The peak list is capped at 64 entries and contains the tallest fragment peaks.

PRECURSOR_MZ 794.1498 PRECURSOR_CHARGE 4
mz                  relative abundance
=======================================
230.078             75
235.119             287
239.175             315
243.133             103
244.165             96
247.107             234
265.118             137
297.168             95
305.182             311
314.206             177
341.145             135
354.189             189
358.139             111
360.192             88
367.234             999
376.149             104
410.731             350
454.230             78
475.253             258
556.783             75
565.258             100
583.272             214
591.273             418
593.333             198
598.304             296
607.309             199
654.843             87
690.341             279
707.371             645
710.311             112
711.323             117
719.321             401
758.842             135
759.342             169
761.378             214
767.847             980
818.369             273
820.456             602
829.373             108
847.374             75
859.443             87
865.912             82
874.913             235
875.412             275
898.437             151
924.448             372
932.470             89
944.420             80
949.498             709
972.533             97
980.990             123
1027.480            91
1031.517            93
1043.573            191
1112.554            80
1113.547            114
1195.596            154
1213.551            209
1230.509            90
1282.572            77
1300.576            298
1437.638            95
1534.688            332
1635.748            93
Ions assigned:
y3	305.18
y6	591.27
y7	690.34
y8	761.38
y9	898.44
y10	1027.48
y12	1213.55
y13	1300.58
y14	1437.64
y14^2+	719.32
y15	1534.69
y15^2+	767.85
y16	1635.75
y16^2+	818.37
y17^2+	874.91
y18^2+	924.45
y19^2+	980.99
y20^2+	1031.52
b2	239.18
b3	367.23
b5	593.33
b6	707.37
b7	820.46
b8	949.50
b9	1112.55
y13-H2O	1282.57
y14-H2O^2+	710.31
y15-H2O^2+	758.84
y17-H2O^2+	865.91
b8-NH3	932.47
b10-H2O	1195.60
internal ND	230.08
internal PH	235.12
internal LE	243.13
internal YT-H2O	247.11
internal YT	265.12
internal TIV	314.21
internal PEN	341.15
internal VQPE	454.23
internal PENLE	583.27
y15-H2O^2+ isotope	759.34
y17^2+ isotope	875.41
Best candidate: [Delta:H(2)C(2)]-IVQPENLEYTIVITPHSGEEHAVGNDTGK
Posterior probability: 75%
Close rivals: none of these, 25%
Observed mass: 3172.570 Da

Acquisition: The study's record names Aedes aegypti and Dengue virus. Protease used: trypsin.